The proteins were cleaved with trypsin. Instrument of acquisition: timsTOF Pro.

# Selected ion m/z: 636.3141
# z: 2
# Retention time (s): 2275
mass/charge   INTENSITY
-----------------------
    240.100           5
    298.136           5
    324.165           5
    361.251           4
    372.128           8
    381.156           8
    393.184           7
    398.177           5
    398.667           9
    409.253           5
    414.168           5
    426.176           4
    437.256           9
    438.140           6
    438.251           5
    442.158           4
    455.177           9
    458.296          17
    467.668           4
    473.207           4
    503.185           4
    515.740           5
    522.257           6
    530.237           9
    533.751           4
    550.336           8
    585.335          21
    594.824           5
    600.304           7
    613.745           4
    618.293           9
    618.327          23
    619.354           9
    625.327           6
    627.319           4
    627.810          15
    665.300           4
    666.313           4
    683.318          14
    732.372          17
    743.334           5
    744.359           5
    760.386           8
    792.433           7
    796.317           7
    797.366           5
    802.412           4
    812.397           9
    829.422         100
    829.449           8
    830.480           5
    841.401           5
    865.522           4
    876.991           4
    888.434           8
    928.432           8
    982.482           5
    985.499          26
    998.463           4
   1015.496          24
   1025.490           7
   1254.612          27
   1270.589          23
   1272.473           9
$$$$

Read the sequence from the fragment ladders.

The precursor ion at m/z 636.3141 carries charge 2+, so its neutral mass is 1270.614 Da.

The y ions, taken from the C-terminus, build up from water plus a proton (19.018):
y? 458.296: +439.278 = a gap of unknown composition
y? 618.327: +160.031 = C(+57.02)
y? 732.372: +114.045 = N
y? 829.422: +97.050 = P
y? 1015.496: +186.074 = W
The whole peptide (MH+) lies 256.12 above the last y ion, matching perhaps Q + Q

Together the steps give [256.12 Da]WPNC[Carbamidomethyl][439.278 Da], with each open stretch written as its mass.

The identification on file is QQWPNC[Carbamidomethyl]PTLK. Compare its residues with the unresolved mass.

256.12 Da is QQ, whose residues add up to 256.117.
439.278 Da is PTLK, whose residues add up to 439.279.
Calculated mass 1270.613 Da; observed 1270.614 Da.

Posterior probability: 0.99
Assignments:
  240.10 b2-NH3
  426.18 b3-NH3
  458.30 y4
  618.33 y5
  683.32 internal-PNC[Carbamidomethyl]PTL
  732.37 y6
  796.32 b6-H2O
  812.40 y7-NH3
  829.42 y7
  998.46 y8-NH3
  1015.50 y8